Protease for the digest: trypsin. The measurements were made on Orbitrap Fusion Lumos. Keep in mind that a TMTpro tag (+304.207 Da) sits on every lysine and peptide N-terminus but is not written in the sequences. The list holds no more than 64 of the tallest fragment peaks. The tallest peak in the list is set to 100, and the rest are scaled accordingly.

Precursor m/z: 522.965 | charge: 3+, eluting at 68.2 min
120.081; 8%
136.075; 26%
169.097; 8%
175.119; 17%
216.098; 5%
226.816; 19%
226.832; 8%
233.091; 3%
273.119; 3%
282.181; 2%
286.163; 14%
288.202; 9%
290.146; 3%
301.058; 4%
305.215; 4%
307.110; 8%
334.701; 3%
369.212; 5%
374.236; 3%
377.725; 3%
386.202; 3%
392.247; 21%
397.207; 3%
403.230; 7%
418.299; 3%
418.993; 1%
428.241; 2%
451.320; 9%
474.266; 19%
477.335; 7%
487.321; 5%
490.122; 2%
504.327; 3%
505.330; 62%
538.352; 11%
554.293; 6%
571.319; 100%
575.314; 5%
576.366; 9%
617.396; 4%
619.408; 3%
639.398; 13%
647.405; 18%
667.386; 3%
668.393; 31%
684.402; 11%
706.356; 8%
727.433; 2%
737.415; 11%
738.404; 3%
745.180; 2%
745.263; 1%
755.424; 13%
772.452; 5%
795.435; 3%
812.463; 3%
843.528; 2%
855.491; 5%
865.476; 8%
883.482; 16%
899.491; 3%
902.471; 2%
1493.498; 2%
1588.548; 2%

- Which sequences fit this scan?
  SLYSQLPAIDR, secure

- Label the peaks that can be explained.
  136.075 imm(Y); 169.097 PA internal; 175.119 y1; 216.098 SQ internal; 273.119 y2-NH3; 282.181 LPA internal; 286.163 y5 2+; 290.146 y2; 305.215 whole tag; 386.202 y3-NH3; 392.247 b1; 397.207 PAID internal; 403.230 y3; 474.266 y4; 477.335 a2; 487.321 b2-H2O; 505.330 b2; 554.293 y5-NH3; 571.319 y5; 668.393 b3; 684.402 y6; 727.433 a4; 737.415 b4-H2O; 755.424 b4; 795.435 y7-NH3; 812.463 y7; 855.491 a5; 865.476 b5-H2O; 883.482 b5; 899.491 y8

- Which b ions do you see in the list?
  b1, b2, b3, b4 and b5.

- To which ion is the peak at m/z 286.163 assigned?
  m/z 286.163 is assigned as y5 2+, that is, the last 5 residues (PAIDR), charge 2+.

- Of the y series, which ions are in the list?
  y1, y2, y3, y4, y5, y6, y7 and y8.

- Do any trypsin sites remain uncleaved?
  Missed cleavages: none.